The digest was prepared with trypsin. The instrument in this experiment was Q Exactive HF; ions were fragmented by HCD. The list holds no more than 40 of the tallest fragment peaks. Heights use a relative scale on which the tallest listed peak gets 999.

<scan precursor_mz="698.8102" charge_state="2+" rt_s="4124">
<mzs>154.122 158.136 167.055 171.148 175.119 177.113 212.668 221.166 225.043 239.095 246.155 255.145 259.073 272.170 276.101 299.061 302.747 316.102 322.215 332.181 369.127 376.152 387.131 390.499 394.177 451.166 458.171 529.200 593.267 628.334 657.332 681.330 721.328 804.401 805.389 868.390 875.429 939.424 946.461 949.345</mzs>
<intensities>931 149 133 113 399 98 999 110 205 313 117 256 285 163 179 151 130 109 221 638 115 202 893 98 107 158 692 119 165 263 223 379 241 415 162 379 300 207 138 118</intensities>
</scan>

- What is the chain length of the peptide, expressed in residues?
  12 amino acid residues.

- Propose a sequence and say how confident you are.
  - [Gln->pyro-Glu]-QM[Oxidation]QAAFQEAM[Oxidation]AR (high)

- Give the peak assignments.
  m/z 387.13: b3
m/z 458.17: b4
m/z 804.40: y7-64
m/z 175.12: y1
m/z 868.39: y7
m/z 875.43: y8-64
m/z 259.07: b2
m/z 721.33: y6
m/z 657.33: y6-64
m/z 939.42: y8
m/z 593.27: y5
m/z 529.20: b5
m/z 246.16: y2
m/z 369.13: b3-18

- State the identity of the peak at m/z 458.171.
  m/z 458.171 is identified as b4, representing the first 4 residues (QMQA), charge 1+.

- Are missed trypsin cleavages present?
  Count: 0.

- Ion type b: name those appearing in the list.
  b2, b3, b4 and b5.